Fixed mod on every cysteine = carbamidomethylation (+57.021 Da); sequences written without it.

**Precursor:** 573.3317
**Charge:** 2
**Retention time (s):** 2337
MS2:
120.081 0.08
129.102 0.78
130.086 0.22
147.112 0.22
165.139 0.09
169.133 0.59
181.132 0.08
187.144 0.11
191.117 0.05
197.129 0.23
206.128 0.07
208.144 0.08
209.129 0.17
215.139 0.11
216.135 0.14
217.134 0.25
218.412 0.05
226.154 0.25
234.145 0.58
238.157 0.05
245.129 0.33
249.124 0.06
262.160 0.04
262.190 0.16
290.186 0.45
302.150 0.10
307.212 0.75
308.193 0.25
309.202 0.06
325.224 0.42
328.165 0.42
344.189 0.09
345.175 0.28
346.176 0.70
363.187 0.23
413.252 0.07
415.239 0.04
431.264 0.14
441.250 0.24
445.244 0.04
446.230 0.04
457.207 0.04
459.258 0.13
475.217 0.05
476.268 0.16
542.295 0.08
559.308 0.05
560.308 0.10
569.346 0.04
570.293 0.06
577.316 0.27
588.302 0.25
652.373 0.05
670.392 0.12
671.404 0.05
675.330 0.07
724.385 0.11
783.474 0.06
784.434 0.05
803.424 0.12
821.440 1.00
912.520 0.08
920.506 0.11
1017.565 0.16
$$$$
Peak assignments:
y1	147.112
y2	234.145
y3	363.187
y4	476.268
y5	577.316
y6	724.385
y7	821.440
y8	920.506
y9	1017.565
b2	226.154
b3	325.224
b5	569.346
b6	670.392
b7	783.474
b8	912.520
y1-H2O	129.102
y1-NH3	130.086
y2-H2O	216.135
y3-H2O	345.175
y5-H2O	559.308
y7-H2O	803.424
b2-H2O	208.144
b2-NH3	209.129
b3-H2O	307.212
b3-NH3	308.193
b6-H2O	652.373
internal PV-CO	169.133
internal TI-CO	187.144
internal PV	197.129
internal TI	215.139
internal PF-CO	217.134
internal PF	245.129
internal FT	249.124
internal PFT-H2O	328.165
internal PFT	346.176
internal PVPF	441.250
internal VPFT	445.244
internal PFTI	459.258
internal PVPFT	542.295
internal PFTIE	588.302
internal PFTIES	675.330
immonium F	120.081
Top candidate: KPVPFTIESK - 0.99
PTMs: none
Elemental formula: C54H88N12O15
Precursor error: -0.3 ppm
Matched intensity: 84%
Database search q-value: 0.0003
From protein: Calponin-homology (CH) domain-containing protein (PROFUN_04164, A0A2P6NVT1)
Residues: 261-270
Organism: Planoprotostelium fungivorum
Stretches of unproven order: none

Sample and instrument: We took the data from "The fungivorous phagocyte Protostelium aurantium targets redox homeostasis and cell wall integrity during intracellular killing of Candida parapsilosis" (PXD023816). Species listed for the study: Lodderomyces parapsilosis and Planoprotostelium fungivorum. The study examines how the fungivorous amoeba Protostelium aurantium kills the pathogenic yeast Candida parapsilosis. Intracellular vesicles (cytoplasmic granules) of amoebae fed on C. parapsilosis were isolated, acid-extracted and analysed by proteomics to identify fungolytic vesicular proteins. Enzymatic digestion was performed using trypsin. Measured on Q Exactive HF.